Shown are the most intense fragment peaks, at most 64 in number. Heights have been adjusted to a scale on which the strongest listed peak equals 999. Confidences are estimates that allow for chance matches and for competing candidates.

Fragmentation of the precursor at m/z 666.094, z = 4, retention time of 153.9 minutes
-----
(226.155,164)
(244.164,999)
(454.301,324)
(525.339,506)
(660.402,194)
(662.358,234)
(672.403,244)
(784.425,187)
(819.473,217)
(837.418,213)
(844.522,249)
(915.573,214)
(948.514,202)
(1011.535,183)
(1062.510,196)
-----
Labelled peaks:
y2 +PK 244.164
y4 +PI 454.301
y5 +A 525.339
y6 +F 672.403
y7 +F 819.473
y8 +E 948.514
b7 784.425
b9 +LN 1011.535
y2-H2O 226.155
Candidates:
#1 DKNIAEILNMTVNDAAEFFAPIPK - 90%
Calculated mass: 2660.3520 Da
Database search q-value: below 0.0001
From protein: UvrABC system protein A (uvrA, P72481)
Position in protein: 782-805
Organism: Streptococcus mutans
Order taken from the database: D1-I7, L8-N9, M10-A16, P21-I22, P23-K24

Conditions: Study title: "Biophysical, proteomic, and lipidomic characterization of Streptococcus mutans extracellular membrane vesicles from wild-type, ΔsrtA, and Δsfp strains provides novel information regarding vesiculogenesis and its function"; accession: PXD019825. Material from Streptococcus mutans serotype C was analysed. Digestion protease: trypsin. Recorded on Q Exactive HF.